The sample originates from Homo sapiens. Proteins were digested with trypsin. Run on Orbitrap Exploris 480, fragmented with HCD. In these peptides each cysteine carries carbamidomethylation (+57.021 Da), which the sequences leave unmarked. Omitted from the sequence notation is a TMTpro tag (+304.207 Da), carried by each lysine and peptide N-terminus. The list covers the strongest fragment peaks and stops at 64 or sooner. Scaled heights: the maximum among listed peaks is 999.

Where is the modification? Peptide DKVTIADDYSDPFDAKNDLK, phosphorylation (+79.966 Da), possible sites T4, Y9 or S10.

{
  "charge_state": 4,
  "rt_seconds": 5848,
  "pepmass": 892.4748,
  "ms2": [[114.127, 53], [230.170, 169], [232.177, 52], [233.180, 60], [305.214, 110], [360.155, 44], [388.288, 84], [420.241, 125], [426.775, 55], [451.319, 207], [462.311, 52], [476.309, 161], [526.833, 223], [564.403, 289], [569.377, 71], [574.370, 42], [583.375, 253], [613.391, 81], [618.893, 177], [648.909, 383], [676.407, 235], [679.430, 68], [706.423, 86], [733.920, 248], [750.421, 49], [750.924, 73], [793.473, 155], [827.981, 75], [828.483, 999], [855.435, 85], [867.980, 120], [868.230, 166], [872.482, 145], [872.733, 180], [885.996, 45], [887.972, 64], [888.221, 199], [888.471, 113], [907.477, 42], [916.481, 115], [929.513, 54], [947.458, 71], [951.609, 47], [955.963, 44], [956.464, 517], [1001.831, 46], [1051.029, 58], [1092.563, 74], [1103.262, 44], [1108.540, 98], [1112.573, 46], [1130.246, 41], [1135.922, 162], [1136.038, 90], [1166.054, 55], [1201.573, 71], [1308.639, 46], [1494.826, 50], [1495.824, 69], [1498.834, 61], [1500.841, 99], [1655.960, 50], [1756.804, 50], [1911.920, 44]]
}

Agreement with b9(2+) at 855.435 and y11(2+) at 929.513 is found for Y9 but not for S10. There is a fit between b5(2+) at 583.375, b7(2+) at 676.407 and b8(2+) at 733.920 and Y9, and none between b5(2+) at 583.375, b7(2+) at 676.407 and b8(2+) at 733.920 and T4. Site = Y9; peptide = DKVTIADDY(+79.97)SDPFDAKNDLK.

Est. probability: 99%
Labelled peaks: whole tag (305.214) | internal DPF (360.155) | b1 (420.241) | b2(2+) (426.775) | y1 (451.319) | b3(2+) (476.309) | b4(2+) (526.833) | y2 (564.403) | b5-H2O(2+) (574.370) | b5(2+) (583.375) | y5(2+) (613.391) | b6(2+) (618.893) | y6(2+) (648.909) | b7(2+) (676.407) | y3 (679.430) | y7(2+) (706.423) | b8(2+) (733.920) | y4 (793.473) | y9(2+) (828.483) | b9(2+) (855.435) | precursor-H3PO4(4+) (867.980) | precursor-H3PO4(4+) isotope (868.230) | y10(2+) (885.996) | precursor-H2O(4+) (887.972) | precursor-NH3(4+) (888.221) | precursor-NH3(4+) isotope (888.471) | y11(2+) (929.513) | b11-H2O(2+) (947.458) | b3 (951.609) | b11(2+) (956.464) | b18(3+) (1001.831) | y12(2+) (1051.029) | y13(2+) (1108.540) | b14(2+) (1136.038) | y14(2+) (1166.054) | y15(2+) (1201.573) | y17(2+) (1308.639) | y9 (1655.960) | b11 (1911.920)